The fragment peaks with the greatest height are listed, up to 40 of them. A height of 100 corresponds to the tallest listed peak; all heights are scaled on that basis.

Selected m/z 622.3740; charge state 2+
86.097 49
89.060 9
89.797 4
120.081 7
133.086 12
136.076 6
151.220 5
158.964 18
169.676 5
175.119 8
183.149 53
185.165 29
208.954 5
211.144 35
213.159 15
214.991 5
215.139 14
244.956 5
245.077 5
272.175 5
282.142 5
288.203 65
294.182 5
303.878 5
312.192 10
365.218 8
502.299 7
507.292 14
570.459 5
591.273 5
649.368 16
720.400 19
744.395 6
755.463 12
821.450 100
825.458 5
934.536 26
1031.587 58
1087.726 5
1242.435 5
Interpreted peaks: 175.119: y1, 288.203: y2, 502.299: y4, 649.368: y5, 720.400: y6, 821.450: y7, 934.536: y8, 1031.587: y9, 213.159: b2, 507.292: y9-H2O++, 185.165: a2, 183.149: int PL-CO, 211.144: int PL, 215.139: int LT, 294.182: int PLT-H2O, 312.192: int PLT, 86.097: imm L/I, 120.081: imm F
Leading candidate: LVPLTAFVDIR (0.99)
Monoisotopic mass: 1242.7336 Da
Backbone bonds with an ion: 8 of 10
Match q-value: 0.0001
Organism: Candidatus Nitrosocaldus
Observed mass: 1242.733 Da
Order not shown by the fragments: L1-V2, V8-D9

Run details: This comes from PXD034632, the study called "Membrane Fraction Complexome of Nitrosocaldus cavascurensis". Sample species: Candidatus Nitrosocaldus cavascurensis. Experimental condition: material: cell membrane fraction; medium: freshwater medium with 1 mM ammonium chloride and 1 mM pyruvate; setting: bioreactor batch culture at 68 °C, pH 7.0; extract: n-dodecyl-beta-D-maltoside solubilized membrane proteins, blue-native PAGE gel bands. Peptides were generated by digestion with trypsin. Tandem mass spectra were obtained on Q Exactive HF. Fragment peaks have been charge-reduced to 1+ wherever their charge could be determined.